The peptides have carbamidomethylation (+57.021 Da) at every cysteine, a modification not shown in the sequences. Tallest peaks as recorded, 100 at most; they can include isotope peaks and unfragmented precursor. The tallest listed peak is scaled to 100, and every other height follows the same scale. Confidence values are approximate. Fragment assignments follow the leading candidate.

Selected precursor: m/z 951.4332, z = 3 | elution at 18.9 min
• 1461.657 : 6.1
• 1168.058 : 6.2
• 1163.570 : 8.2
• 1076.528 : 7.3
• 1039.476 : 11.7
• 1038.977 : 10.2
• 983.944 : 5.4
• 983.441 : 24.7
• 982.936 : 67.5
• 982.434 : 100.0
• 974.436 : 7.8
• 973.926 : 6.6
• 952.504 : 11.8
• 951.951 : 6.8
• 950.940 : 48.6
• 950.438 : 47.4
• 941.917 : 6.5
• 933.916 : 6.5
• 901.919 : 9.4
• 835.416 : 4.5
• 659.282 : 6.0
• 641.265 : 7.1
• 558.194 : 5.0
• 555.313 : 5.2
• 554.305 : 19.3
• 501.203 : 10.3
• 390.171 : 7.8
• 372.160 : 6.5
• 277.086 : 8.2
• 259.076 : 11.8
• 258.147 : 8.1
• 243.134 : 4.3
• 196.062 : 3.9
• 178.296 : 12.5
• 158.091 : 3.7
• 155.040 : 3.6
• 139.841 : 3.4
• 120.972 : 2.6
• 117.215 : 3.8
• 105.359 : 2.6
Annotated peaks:
554.305  y5
835.416  y8
1076.528  y11
1163.570  y12
933.916  y18++
982.434  y19++
1038.977  y20++
277.086  b2
390.171  b3
158.091  y1-NH3
950.438  y19-CH4SO++
973.926  y19-NH3++
259.076  b2-H2O
372.160  b3-H2O
501.203  b4-H2O
659.282  b6-H2O
243.134  LE internal
258.147  SAV internal
555.313  y5 isotope
950.940  y19-CH4SO++ isotope
974.436  y19-NH3++ isotope
982.936  y19++ isotope
983.441  y19++ 2nd isotope
983.944  y19++ 3rd isotope
1039.476  y20++ isotope
Top hit: EM(+15.99)LESAVLPPEDM(+15.99)SQSGPSGSHPQGPR
Estimated probability: 90%
Close rivals: none close
Modifications: oxidation on M2 and oxidation on M13; Calculated mass: 2851.2753 Da; Mass error: +0.9 ppm; Intensity explained: 83%; Bond coverage: 9 of 26; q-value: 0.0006; Source protein: Ribosomal RNA processing protein 1 homolog B (RRP1B, Q14684); Protein positions: 485-511; Protein's organism: Homo sapiens; Neutral mass: 2851.278 Da; Stretches of unproven order: E1-M2, E4-V7, P10-Q15, G17-S19, G20-H22, P23-R27

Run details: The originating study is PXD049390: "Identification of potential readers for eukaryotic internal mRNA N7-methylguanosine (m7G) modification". Organism(s): Homo sapiens. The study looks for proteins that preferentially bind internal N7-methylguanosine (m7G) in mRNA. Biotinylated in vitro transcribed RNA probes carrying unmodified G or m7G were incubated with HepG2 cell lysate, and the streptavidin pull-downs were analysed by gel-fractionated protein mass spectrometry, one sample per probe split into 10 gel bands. Experimental condition: strain: HepG2; material: cell lysate; extract: biotinylated RNA probe streptavidin pull-down; fraction: gel band 04. Proteolytic enzyme: trypsin. Instrument used: Orbitrap Fusion Lumos.